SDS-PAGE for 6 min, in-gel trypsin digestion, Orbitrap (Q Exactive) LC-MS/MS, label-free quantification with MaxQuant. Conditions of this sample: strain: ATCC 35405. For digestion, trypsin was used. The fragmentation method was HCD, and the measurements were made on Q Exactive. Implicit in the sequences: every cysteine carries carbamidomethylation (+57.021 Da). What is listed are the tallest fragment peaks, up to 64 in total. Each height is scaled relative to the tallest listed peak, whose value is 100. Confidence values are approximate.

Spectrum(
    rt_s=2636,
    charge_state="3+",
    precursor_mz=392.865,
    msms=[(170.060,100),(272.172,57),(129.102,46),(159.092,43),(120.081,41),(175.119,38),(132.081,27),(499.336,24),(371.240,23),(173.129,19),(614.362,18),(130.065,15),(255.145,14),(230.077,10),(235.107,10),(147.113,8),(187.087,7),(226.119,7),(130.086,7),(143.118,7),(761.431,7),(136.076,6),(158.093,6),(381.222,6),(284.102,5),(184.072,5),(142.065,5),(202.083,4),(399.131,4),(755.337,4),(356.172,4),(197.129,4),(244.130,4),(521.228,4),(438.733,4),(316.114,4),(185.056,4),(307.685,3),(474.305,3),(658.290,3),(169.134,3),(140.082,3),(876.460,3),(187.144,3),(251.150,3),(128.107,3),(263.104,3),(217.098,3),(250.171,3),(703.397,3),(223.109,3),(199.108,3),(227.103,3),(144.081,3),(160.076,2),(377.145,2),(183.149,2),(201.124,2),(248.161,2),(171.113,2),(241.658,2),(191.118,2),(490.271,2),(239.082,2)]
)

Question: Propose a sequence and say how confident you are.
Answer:
1. WNDFDKVPR (prob. 0.99)

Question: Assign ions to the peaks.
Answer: {"y2": 272.172, "imm W": 159.092, "imm F": 120.081, "y1": 175.119, "y4": 499.336, "y3": 371.240, "y5": 614.362, "y2-NH3": 255.145, "int. ND": 230.077, "int. DF-CO": 235.107, "y6": 761.431, "y1-NH3": 158.093, "y6 2+": 381.222, "b2-NH3": 284.102, "int. ND-CO": 202.083, "b3-NH3": 399.131, "int. VP": 197.129, "int. DK": 244.130, "y7 2+": 438.733, "y5 2+": 307.685, "int. VP-CO": 169.134, "y7": 876.460, "int. DF": 263.104, "y4 2+": 250.171, "int. NDF": 377.145, "y4-NH3 2+": 241.658}